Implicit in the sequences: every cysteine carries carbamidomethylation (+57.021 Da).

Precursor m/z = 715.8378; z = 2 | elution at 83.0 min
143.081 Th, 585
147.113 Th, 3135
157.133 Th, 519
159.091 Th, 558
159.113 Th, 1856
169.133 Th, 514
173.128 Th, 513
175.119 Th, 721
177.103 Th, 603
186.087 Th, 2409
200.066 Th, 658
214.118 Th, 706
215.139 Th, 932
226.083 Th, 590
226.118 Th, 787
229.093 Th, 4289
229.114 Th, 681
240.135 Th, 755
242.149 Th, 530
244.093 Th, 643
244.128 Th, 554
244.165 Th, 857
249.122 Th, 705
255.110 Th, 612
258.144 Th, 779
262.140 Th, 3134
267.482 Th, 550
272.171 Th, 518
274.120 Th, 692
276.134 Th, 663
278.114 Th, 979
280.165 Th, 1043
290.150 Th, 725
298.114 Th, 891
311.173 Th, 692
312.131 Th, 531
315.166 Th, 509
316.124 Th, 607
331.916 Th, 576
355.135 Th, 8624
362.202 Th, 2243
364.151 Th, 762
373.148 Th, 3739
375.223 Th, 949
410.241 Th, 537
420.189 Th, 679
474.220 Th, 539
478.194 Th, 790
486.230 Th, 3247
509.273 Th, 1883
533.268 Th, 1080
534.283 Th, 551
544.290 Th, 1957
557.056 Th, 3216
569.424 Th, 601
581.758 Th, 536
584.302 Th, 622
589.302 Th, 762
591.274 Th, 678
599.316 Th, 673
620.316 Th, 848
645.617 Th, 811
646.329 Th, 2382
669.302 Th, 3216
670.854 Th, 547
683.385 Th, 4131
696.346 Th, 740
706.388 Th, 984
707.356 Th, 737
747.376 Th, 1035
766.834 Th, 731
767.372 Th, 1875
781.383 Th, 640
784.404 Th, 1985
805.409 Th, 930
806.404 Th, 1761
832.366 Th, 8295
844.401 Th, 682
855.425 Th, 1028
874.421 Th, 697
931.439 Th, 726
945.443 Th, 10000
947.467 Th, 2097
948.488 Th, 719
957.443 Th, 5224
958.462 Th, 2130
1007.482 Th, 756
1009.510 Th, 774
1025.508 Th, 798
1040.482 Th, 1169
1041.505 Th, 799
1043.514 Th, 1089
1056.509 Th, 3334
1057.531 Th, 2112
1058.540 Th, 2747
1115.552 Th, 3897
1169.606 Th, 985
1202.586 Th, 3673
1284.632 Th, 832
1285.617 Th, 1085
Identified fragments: 945.443 y7 | 355.135 b4-H2O | 832.366 y6 | 229.093 b2 | 1115.552 y9 | 373.148 b4 | 1202.586 y10 | 486.230 b5 | 669.302 y5 | 147.113 y1 | 1058.540 y8 | 362.202 y3 | 509.273 y4 | 298.114 b3-H2O | 1041.505 y8-NH3 | 258.144 y2-NH3 | 599.316 b6 | 316.124 b3
Proposed peptide: [Carbamyl]-GQSGIIYCFSQK
Reliability: 99%
PTMs: carbamylation on the N-terminus; Calculated mass: 1429.6660 Da; Mass error: -3.5 ppm; Matched intensity: 41%; Bonds covered: 9 of 11; Source protein: ATP-dependent DNA helicase Q1 (RECQL, P46063); Taxon: Homo sapiens; Neutral mass: 1429.661 Da; Residues the ladder does not order: G1-Q2, S10-Q11

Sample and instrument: Sample from Homo sapiens. The peptides come from proteins digested with trypsin. Peptides were fragmented with HCD.